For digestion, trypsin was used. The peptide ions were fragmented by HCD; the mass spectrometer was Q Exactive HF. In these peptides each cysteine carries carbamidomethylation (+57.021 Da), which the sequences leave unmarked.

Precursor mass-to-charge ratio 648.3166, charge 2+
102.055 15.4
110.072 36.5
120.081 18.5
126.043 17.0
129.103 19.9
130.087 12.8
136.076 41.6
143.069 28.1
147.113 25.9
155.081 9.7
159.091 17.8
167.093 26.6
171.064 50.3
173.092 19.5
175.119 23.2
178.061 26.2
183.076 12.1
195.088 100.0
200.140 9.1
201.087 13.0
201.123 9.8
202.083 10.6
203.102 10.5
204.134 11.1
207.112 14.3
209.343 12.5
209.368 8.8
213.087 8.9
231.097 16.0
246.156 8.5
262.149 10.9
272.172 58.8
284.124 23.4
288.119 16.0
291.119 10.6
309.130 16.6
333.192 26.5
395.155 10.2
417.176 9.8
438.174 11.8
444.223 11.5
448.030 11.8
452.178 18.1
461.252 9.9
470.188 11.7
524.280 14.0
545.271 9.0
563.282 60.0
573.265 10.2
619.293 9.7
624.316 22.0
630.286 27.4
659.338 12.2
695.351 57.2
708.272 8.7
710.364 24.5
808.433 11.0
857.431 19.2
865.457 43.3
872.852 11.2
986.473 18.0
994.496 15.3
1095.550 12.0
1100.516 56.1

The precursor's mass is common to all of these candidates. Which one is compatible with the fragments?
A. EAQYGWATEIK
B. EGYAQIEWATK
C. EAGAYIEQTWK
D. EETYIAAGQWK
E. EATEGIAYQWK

E, peptide EATEGIAYQWK. Number of matched b and y ions: 3 for A, 1 for B, 4 for C, 3 for D and 10 for E.

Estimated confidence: very high, 99%
Peaks accounted for: a1 at 102.055; y1-H2O at 129.103; y1-NH3 at 130.087; imm(Y) at 136.076; y1 at 147.113; imm(W) at 159.091; a2 at 173.092; b2-H2O at 183.076; b2 at 201.087; b3-H2O at 284.124; internal-TEG at 288.119; y2 at 333.192; y3-NH3 at 444.223; y3 at 461.252; b5-H2O at 470.188; y4 at 624.316; y5 at 695.351; y6 at 808.433; y7 at 865.457; y8 at 994.496; y9 at 1095.550